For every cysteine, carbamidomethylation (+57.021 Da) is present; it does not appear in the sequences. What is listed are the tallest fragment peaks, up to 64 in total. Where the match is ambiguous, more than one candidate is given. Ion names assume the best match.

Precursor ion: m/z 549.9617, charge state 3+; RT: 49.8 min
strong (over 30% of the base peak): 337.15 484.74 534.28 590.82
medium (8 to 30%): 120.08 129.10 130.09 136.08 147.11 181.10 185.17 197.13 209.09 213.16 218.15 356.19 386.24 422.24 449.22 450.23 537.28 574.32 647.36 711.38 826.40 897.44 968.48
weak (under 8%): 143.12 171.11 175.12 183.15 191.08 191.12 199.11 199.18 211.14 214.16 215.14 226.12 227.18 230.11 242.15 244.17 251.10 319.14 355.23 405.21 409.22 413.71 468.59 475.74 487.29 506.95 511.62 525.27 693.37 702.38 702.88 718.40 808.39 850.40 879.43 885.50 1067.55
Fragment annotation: 129.10 is y1-H2O; 130.09 is y1-NH3; 143.12 is internal-VA-CO; 147.11 is y1; 171.11 is internal-VA; 185.17 is internal-LV-CO; 199.11 is a2; 199.18 is internal-LL-CO; 209.09 is b2-H2O; 213.16 is internal-LV; 214.16 is internal-QL-CO; 218.15 is y2; 226.12 is internal-PQ; 227.18 is internal-LL; 242.15 is internal-QL; 337.15 is b3-H2O; 355.23 is internal-QLL; 356.19 is y7++; 386.24 is y4; 413.71 is y8++; 449.22 is y9++; 450.23 is b4-H2O; 475.74 is y10-H2O++; 484.74 is y10++; 487.29 is y5; 506.95 is y15+++; 525.27 is y11-H2O++; 534.28 is y11++; 590.82 is y12++; 647.36 is y13++; 693.37 is y7-H2O; 702.38 is y14-H2O++; 702.88 is y14-NH3++; 711.38 is y7; 808.39 is y8-H2O; 826.40 is y8; 879.43 is y9-H2O; 897.44 is y9; 968.48 is y10; 1067.55 is y11
Best match: EPQLLVAADH(ox)ATPAAK (0.40)
Precursor neutral mass: 1646.863 Da

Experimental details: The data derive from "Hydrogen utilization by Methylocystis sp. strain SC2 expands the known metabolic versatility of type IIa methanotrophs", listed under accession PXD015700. Species sampled: Methylocystis hydrogenophila. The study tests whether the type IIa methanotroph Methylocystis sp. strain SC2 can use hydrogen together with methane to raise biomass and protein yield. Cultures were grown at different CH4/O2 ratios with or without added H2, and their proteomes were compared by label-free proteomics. The sample: strain: SC2; material: cells. Enzyme used for proteolysis: trypsin. The instrument in this experiment was Q Exactive.